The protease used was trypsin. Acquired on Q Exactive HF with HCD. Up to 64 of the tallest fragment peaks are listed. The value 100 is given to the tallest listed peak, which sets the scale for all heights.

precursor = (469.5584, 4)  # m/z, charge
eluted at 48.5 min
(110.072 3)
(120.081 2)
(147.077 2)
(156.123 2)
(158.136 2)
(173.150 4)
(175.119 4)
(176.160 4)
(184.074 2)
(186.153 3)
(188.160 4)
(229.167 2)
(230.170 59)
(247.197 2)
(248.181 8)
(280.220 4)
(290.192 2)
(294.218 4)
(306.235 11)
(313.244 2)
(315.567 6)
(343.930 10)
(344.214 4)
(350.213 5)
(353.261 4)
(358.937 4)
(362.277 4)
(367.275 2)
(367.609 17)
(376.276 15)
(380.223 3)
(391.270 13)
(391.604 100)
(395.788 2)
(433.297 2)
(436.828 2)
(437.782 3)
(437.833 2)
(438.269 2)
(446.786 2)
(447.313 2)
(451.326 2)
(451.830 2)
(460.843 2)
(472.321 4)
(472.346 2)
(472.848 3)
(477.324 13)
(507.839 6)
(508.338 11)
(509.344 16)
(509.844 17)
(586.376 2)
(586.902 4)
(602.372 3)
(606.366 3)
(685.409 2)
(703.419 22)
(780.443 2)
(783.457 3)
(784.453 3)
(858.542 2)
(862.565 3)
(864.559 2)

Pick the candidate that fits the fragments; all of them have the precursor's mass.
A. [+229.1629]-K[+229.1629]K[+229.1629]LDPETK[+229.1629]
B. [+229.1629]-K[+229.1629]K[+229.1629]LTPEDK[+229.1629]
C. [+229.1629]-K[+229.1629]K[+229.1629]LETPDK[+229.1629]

Option A, [+229.1629]-K[+229.1629]K[+229.1629]LDPETK[+229.1629]. Matched b and y ions per candidate: 10 for A, 5 for B and 5 for C.

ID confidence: 99%
Fragment annotation: 230.170 cleaved tag; 294.218 b1^2+; 315.567 b2^3+; 353.261 b3^3+; 376.276 y1; 391.604 b4^3+; 472.848 b2^2+; 477.324 y2; 586.376 int K[+229.1629]LD; 586.902 b4^2+; 606.366 y3; 685.409 y4-H2O; 703.419 y4